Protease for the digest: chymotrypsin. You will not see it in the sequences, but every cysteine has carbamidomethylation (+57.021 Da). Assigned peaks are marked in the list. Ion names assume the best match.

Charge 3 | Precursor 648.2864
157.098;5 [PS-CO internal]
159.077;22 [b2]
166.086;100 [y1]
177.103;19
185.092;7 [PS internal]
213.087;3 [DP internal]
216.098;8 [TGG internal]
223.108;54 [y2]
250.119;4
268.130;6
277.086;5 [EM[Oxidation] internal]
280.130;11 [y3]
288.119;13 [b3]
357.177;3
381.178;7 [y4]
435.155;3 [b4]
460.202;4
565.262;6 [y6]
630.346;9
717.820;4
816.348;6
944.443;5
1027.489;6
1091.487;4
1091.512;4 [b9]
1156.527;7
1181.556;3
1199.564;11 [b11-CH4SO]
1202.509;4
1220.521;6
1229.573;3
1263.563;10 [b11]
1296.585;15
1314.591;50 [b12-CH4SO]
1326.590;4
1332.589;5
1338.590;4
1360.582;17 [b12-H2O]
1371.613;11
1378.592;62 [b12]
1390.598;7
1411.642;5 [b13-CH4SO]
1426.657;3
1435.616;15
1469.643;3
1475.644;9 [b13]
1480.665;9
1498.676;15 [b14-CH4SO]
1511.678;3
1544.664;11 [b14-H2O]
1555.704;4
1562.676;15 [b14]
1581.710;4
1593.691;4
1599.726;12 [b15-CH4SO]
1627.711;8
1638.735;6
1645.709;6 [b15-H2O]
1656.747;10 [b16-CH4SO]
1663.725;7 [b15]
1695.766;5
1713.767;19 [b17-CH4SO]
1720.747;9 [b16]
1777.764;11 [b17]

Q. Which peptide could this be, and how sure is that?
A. SAEM[Oxidation]KERKDGDDPSTGGF [high]

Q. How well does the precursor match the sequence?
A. Against the calculated m/z of 648.2864, the error is 0.0 ppm.